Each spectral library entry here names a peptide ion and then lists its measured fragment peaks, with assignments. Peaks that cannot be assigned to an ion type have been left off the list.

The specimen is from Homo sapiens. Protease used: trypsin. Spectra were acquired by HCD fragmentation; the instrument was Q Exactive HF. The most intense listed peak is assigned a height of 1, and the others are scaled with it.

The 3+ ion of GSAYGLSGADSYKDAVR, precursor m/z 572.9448
136.076  0.77 (imm(Y)) | 175.118  0.22 (y1) | 198.088  0.46 (b3-H2O) | 216.097  0.13 (b3) | 345.226  0.16 (y3) | 541.268  0.42 (y10^2) | 584.783  1.00 (y11^2) | 641.327  0.22 (y12^2) | 669.835  0.46 (y13^2) | 670.335  0.64 (y13^2 13C) |
751.380  0.29 (y14^2) | 838.441  0.16 (y7) | 953.455  0.18 (y8) | 1081.524  0.16 (y10) | 1168.564  0.38 (y11)
Probability correct: 0.99

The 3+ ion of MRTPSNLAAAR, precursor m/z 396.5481
86.097  1.00 (imm(L/I)) | 87.056  0.15 (imm(N)) | 158.093  0.08 (y1-NH3) | 175.119  0.39 (y1) | 246.157  0.10 (y2) | 317.193  0.49 (y3) | 388.230  0.74 (y4) | 501.313  0.10 (y5) | 555.266  0.12 (b5-H2O) | 573.277  0.10 (b5) |
687.323  0.47 (b6)
Probability correct: 0.99

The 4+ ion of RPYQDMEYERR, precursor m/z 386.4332
112.087  0.10 (imm(R-NH3)) | 136.076  1.00 (imm(Y)) | 166.113  0.05 (y2^2) | 175.119  0.33 (y1) | 254.161  0.76 (b2) | 312.167  0.14 (y4^2) | 331.221  0.05 (y2) | 367.682  0.04 (y5-H2O^2) | 376.686  0.12 (y5^2) | 417.223  0.19 (b3) |
442.208  0.35 (y6^2) | 499.722  0.42 (y7^2) | 555.236  0.35 (y8-NH3^2) | 563.747  0.05 (y8^2) | 606.295  0.08 (y4-NH3) | 735.345  0.07 (y5-NH3)
Probability correct: 0.99